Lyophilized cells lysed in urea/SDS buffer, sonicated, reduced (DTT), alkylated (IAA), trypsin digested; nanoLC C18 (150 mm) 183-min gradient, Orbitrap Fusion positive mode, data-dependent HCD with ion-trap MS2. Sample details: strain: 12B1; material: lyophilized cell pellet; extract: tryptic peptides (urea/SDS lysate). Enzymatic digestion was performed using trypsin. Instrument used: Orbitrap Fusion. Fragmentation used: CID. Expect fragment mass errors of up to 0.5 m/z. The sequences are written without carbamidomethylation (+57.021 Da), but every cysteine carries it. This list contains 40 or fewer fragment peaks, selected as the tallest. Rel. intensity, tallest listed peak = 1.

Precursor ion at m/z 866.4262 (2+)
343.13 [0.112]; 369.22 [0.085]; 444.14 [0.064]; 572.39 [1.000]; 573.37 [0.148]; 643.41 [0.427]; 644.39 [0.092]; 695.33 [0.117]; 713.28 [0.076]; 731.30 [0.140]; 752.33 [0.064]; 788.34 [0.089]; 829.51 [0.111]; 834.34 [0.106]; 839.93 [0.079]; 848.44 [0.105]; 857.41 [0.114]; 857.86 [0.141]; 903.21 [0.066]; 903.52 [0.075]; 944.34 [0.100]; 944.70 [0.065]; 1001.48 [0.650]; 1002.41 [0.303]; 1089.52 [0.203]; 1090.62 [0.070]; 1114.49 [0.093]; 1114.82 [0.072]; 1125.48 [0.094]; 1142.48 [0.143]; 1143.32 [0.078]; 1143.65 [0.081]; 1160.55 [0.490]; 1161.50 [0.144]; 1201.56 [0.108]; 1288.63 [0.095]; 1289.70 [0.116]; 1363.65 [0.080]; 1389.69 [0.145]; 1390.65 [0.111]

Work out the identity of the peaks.
572.39 = y5; 1001.48 = y9; 1160.55 = b11; 643.41 = y6; 1002.41 = y9 isotope; 1089.52 = b10; 573.37 = y5 isotope; 1389.69 = y13; 1161.50 = b11 isotope; 1142.48 = b11-H2O; 731.30 = b7; 695.33 = y13++; 857.41 = p-H2O++; 343.13 = b3; 1390.65 = y13 isotope; 829.51 = y7; 1201.56 = y11; 944.34 = y8; 1288.63 = y12; 1114.49 = y10; 644.39 = y6 isotope; 788.34 = b8; 1143.32 = b11-H2O isotope; 713.28 = b7-H2O; 903.52 = b9; 1090.62 = b10 isotope; 752.33 = y14++; 444.14 = b4

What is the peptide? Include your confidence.
NDITSSLGDWAPNTLK
Probability: 99%
Other possibilities: none close

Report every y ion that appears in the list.
y5, y6, y7, y8, y9, y10, y11, y12, y13 and y14.

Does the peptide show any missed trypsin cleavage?
The peptide contains none.

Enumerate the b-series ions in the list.
b3, b4, b7, b8, b9, b10 and b11.

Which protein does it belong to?
alpha-galactosidase (AB1Y20_004529, A0AB34IWG7), residues 594 to 609.